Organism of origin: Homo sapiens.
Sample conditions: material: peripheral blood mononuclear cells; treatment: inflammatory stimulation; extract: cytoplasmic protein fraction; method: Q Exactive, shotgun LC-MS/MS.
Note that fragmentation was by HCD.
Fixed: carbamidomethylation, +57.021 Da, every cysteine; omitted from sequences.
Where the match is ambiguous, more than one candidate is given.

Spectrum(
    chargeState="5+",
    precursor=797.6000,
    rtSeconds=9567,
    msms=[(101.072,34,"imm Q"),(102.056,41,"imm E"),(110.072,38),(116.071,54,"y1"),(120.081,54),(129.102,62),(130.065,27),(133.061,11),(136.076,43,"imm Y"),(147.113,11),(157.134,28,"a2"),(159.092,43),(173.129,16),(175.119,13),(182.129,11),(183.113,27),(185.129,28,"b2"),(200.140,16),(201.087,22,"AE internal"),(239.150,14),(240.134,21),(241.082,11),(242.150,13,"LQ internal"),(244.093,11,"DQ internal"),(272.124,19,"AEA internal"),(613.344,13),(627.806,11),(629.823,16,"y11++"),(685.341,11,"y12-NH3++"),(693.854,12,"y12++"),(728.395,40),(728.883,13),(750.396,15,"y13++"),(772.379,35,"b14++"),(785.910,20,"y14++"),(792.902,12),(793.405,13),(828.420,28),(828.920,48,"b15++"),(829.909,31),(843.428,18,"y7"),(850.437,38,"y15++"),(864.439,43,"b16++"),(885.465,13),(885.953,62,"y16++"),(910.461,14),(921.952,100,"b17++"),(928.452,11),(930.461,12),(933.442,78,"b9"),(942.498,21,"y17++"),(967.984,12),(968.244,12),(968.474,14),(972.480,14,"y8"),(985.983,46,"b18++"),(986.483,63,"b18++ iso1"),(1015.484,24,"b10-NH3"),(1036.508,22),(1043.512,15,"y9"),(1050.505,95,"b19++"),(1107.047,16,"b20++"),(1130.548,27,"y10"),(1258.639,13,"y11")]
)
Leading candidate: LAYGAGREDVRPEEIADQELAEALQKSAEDAERQKP isolated at M+1, probability 90%
Modifications: none | Monoisotopic mass: 3981.9668 Da | Share of listed intensity explained: 64% | Protein match: Protein DDI1 homolog 2 (DDI2, Q5TDH0) | Position in protein: 364-399 | Observed mass: 3982.964 Da (M+1 peak) | Stretches of unproven order: L1-A2, Y3-D9, V10-E14, D30-K35